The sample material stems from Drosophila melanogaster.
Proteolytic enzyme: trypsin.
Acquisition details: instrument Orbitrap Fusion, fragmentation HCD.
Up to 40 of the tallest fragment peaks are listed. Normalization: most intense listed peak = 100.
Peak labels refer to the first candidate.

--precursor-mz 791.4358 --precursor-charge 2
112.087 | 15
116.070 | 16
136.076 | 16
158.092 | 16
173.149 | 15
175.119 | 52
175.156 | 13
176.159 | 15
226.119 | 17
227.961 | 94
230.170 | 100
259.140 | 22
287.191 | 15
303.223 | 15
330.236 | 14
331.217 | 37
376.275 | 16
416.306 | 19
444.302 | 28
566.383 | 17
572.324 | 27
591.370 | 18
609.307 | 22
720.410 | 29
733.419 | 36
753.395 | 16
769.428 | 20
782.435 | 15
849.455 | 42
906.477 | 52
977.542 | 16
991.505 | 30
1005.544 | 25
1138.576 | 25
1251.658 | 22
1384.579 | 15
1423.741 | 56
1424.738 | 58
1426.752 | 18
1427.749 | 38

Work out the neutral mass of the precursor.
1580.857 Da, which is the difference m/z − 1.00728 multiplied by 2.

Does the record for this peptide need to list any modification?
Yes. Modification(s): a TMT 6/10/11-plex tag on the N-terminus.

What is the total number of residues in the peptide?
It has 12 residues.

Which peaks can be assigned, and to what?
112.09 -> Imm-R-NH3 | 158.09 -> y1-NH3 | 175.12 -> y1 | 230.17 -> tag ion | 259.14 -> y2-NH3 | 303.22 -> a1 | 331.22 -> b1 | 416.31 -> a2 | 444.30 -> b2 | 591.37 -> b3 | 720.41 -> b4 | 733.42 -> y7 | 782.44 -> precursor-H2O 2+ | 849.46 -> b5 | 906.48 -> b6 | 991.51 -> y9 | 1005.54 -> b7 | 1138.58 -> y10 | 1251.66 -> y11

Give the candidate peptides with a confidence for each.
(+229.16)-TLFEEGVSTITR
Confidence: confident